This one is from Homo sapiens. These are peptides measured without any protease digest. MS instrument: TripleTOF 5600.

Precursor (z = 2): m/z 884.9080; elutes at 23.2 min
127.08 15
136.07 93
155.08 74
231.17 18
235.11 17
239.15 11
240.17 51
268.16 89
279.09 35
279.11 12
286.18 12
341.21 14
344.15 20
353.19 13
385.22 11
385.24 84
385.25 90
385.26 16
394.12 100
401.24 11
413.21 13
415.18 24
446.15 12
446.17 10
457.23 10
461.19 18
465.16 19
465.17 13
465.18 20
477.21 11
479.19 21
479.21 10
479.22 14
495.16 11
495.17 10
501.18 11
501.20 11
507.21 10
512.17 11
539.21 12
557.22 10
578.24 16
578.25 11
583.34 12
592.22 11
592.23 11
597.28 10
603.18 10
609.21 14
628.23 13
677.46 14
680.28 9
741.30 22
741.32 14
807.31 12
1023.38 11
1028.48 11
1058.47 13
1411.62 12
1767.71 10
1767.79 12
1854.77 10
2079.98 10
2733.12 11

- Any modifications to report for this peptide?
  No.

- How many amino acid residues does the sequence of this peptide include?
  16 residues long.

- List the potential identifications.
  YDDIAYSEDNPTPGIV (0.99)

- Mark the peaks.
  Imm-Y (136.07); y2 (231.17); internal PGI (268.16); b2 (279.09); internal DDI (344.15); internal PTPG (353.19); y4 (385.25); b3 (394.12); internal DDIA (415.18); internal SEDN (446.15); a4 (479.21); internal YSED (495.16); b4 (507.21); b5 (578.25); y6 (583.34); b6 (741.30); y10 (1028.48)